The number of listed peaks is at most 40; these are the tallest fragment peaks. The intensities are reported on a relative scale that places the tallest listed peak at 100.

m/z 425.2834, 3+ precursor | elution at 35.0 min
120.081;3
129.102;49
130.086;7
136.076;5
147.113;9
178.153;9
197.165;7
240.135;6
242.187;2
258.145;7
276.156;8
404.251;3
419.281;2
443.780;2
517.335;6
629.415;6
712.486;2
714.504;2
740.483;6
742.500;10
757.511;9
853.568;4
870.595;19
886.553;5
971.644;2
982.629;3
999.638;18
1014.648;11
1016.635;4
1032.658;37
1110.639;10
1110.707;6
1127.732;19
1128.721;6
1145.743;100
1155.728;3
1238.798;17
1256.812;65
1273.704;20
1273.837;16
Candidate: KILRFVIKEK (confident, 99%)
Molecular formula: C61H108N16O13 | Monoisotopic mass: 1272.8282 Da | Precursor error: +0.2 ppm | Bonds covered: 6 of 9 | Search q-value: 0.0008 | Precursor neutral mass: 1272.828 Da
Fragment assignments:
120.081;3 = Imm-F
129.102;49 = y1-H2O+
130.086;7 = y1-NH3+
136.076;5 = ?
147.113;9 = y1+
178.153;9 = ?
197.165;7 = ?
240.135;6 = ?
242.187;2 = b2+
258.145;7 = y2-H2O+
276.156;8 = y2+
404.251;3 = y3+
419.281;2 = prec-H2O+++
443.780;2 = ?
517.335;6 = y4+
629.415;6 = ?
712.486;2 = ?
714.504;2 = ?
740.483;6 = b6-NH3+
742.500;10 = ?
757.511;9 = b6+
853.568;4 = b7-NH3+
870.595;19 = b7+
886.553;5 = ?
971.644;2 = ?
982.629;3 = ?
999.638;18 = ?
1014.648;11 = y8-H2O+
1016.635;4 = ?
1032.658;37 = y8+
1110.639;10 = ?
1110.707;6 = b9-NH3+
1127.732;19 = b9+
1128.721;6 = y9-NH3+
1145.743;100 = y9+
1155.728;3 = ?
1238.798;17 = ?
1256.812;65 = ?
1273.704;20 = ?
1273.837;16 = prec+

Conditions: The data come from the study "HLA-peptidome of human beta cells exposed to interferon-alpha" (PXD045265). Species sampled: Homo sapiens. Recorded for this sample: strain: ECN90 beta-cell line; material: pancreatic beta cells; treatment: interferon-alpha; fraction: even HPLC fractions pool. Note that the peptides were measured with no protease digestion. Acquisition was done on Q Exactive HF.